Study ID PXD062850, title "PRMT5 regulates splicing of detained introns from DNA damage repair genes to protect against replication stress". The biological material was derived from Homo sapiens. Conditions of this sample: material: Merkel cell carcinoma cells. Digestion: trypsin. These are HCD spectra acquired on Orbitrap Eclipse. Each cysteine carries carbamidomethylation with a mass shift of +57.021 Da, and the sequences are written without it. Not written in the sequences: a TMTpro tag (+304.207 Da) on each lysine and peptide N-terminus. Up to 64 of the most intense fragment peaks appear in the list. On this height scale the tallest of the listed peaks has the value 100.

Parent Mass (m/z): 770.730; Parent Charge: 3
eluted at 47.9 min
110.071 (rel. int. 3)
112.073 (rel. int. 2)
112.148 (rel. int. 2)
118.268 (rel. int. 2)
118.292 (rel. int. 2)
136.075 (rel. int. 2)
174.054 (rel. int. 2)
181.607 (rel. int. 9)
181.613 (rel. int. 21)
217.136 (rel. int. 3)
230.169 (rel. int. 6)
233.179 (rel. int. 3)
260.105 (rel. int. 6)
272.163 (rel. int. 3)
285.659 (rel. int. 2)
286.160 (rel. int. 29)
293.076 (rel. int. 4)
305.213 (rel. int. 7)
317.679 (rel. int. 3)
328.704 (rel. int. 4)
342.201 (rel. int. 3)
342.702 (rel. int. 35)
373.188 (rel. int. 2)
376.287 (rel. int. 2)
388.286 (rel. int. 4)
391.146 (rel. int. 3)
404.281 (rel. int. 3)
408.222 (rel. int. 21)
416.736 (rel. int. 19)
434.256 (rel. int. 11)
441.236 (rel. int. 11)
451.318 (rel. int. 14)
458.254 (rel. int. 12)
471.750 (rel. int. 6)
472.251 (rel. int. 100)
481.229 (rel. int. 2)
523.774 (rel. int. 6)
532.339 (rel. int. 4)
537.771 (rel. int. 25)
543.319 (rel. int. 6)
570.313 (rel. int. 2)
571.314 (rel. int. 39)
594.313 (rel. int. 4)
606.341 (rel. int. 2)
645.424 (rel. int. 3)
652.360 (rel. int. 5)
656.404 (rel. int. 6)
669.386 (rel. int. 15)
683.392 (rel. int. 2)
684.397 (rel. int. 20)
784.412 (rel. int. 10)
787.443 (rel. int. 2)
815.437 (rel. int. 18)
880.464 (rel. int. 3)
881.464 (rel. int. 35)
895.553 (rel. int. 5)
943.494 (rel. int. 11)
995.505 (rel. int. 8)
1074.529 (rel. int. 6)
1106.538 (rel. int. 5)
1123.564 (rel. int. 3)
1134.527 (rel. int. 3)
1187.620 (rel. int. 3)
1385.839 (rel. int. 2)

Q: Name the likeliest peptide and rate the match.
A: EHIMQMLQNPDW[Dioxidation]K, probability 90%

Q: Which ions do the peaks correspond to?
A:
immonium H	110.071
internal MQ	260.105
b2(2+)	286.160
whole tag	305.213
b3(2+)	342.702
internal IMQ	373.188
internal MQM	391.146
b4(2+)	408.222
b1	434.256
y4(2+)	441.236
y1	451.318
b5(2+)	472.251
b6(2+)	537.771
a2	543.319
b2	571.314
b7(2+)	594.313
y2-NH3	652.360
a3	656.404
y2	669.386
b3	684.397
y3	784.412
a4	787.443
b4	815.437
y4	881.464
b5	943.494
y5	995.505
b6	1074.529
y6-NH3	1106.538
y6	1123.564
b7	1187.620

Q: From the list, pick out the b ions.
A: b1, b2, b3, b4, b5, b6 and b7.